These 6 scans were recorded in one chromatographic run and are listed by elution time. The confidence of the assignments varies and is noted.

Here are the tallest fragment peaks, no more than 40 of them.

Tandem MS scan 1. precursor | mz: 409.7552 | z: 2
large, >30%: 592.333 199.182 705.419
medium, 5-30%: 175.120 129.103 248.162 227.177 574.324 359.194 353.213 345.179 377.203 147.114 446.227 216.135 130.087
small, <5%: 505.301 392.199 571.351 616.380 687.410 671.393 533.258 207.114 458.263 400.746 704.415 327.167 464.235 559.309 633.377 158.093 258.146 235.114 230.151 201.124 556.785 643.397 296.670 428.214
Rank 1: LISKETK - 99%
Elemental formula: C36H67N9O12
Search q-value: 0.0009
Precursor neutral mass: 817.496 Da
Cleavage: one end was not made by the enzyme
Labelled peaks: 147.114 is y1 | 248.162 is y2 | 377.203 is y3 | 505.301 is y4 | 592.333 is y5 | 296.670 is y5++ | 705.419 is y6 | 353.213 is y6++ | 227.177 is b2 | 571.351 is b5 | 129.103 is y1-H2O | 130.087 is y1-NH3 | 230.151 is y2-H2O | 359.194 is y3-H2O | 574.324 is y5-H2O | 687.410 is y6-H2O | 199.182 is a2 | 400.746 is parent-H2O++ | 201.124 is int IS | 216.135 is int SK | 258.146 is int KE | 327.167 is int SKE-H2O | 345.179 is int SKE | 446.227 is int SKET | 458.263 is int ISKE

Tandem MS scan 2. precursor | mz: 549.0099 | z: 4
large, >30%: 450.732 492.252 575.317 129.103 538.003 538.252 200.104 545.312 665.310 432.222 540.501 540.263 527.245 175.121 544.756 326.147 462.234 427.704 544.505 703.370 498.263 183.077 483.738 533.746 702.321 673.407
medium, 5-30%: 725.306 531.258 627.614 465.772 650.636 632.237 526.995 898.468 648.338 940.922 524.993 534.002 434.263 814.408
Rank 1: AQIEETTSSYDKEKLQER + a calcium ion in place of two protons (+37.947 Da) (site open) - 40%
Precursor neutral mass: 2192.010 Da
Labelled peaks: 175.121 is y1 | 432.222 is y3 | 545.312 is y4 | 673.407 is y5 | 465.772 is y7++ | 648.338 is y10++ | 940.922 is y15++ | 627.614 is y15+++ | 665.310 is y16+++ | 200.104 is b2 | 183.077 is b2-NH3 | 544.505 is parent-H2O++++ | 544.756 is parent-NH3++++

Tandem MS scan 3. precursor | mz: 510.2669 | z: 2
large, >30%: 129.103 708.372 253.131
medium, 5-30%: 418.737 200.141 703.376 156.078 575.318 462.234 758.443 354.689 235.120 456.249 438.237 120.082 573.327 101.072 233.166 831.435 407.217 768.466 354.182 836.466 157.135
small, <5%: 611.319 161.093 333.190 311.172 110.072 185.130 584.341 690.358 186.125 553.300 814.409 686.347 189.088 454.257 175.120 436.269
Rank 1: TSQQIESAR - 90%
Elemental formula: C40H70N14O17
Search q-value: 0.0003
Precursor neutral mass: 1018.519 Da
Cleavage: one end was not made by the enzyme
Labelled peaks: 175.120 is y1 | 333.190 is y3 | 462.234 is y4 | 575.318 is y5 | 703.376 is y6 | 831.435 is y7 | 189.088 is b2 | 686.347 is y6-NH3 | 814.409 is y7-NH3 | 407.217 is y7-H2O++ | 161.093 is a2 | 101.072 is immonium Q

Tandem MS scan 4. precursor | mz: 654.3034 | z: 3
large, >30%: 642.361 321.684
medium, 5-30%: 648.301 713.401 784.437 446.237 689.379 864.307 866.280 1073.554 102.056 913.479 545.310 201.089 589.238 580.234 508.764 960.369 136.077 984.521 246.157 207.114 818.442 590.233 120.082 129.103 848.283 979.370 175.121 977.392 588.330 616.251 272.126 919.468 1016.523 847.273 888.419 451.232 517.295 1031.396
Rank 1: QGGPEDEEIAEAAPVAEAR plus a sodium ion in place of a proton (+21.982 Da), site not determined - 90%
Precursor neutral mass: 1959.888 Da
Labelled peaks: 175.121 is y1 | 246.157 is y2 | 446.237 is y4 | 545.310 is y5 | 642.361 is y6 | 321.684 is y6++ | 713.401 is y7 | 784.437 is y8 | 913.479 is y9 | 984.521 is y10 | 888.419 is y17++ | 864.307 is b8 | 977.392 is b9 | 847.273 is b8-NH3 | 960.369 is b9-NH3 | 1031.396 is b10-NH3 | 648.301 is parent-H2O+++ | 201.089 is int AE | 272.126 is int AEA | 102.056 is immonium E

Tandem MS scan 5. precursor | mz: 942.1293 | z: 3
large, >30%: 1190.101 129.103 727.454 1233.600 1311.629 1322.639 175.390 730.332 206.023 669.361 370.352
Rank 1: AMGVSPEQAELFVENPNFDPILQTR with a sodium ion in place of a proton (+21.982 Da); the site is not settled - 35%
Precursor neutral mass: 2823.366 Da
Labelled peaks: 727.454 is y6 | 1190.101 is y20++ | 1233.600 is y21++ | 1311.629 is y23++

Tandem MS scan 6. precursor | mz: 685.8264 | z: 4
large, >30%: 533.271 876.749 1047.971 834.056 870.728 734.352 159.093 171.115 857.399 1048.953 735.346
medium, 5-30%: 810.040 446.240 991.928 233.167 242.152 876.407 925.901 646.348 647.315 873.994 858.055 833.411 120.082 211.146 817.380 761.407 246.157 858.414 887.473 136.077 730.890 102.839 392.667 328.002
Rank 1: LGAASNELAQMVHFALDSSNLSAEAR with a calcium ion in place of two protons (+37.947 Da) (unlocalised) - 40%
Precursor neutral mass: 2739.276 Da
Labelled peaks: 246.157 is y2 | 446.240 is y4 | 533.271 is y5 | 810.040 is y22+++ | 857.399 is y24+++ | 876.407 is y25+++ | 171.115 is b2 | 242.152 is b3 | 1047.971 is b20++ | 120.082 is immonium F

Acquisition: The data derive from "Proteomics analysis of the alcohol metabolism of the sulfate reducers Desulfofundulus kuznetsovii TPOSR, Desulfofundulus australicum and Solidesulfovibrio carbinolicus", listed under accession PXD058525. Label-free proteomics of sulfate-reducing bacteria grown on different alcohols as electron donors, with lactate as a non-alcohol control, to identify the alcohol dehydrogenases and aldehyde oxidoreductases used. Desulfofundulus kuznetsovii TPOSR was grown on methanol, ethanol, propanediols, butanol, pentanol and heptanol, with and without cobalt and vitamin B12. Desulfofundulus australicum and Solidesulfovibrio carbinolicus were grown on methanol, ethanol and lactate, in biological triplicates. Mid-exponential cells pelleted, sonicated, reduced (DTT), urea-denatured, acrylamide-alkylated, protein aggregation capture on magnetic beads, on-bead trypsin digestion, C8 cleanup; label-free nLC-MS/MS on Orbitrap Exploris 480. Experimental condition: material: cells; genotype: wild type; treatment: electron donor: ethanol; dose: 20 mM; medium: sulfate basal medium with cobalt and vitamin B12; time: mid-exponential phase. Digestion was done with trypsin. Note that the data were acquired on Orbitrap Exploris 480 with HCD fragmentation.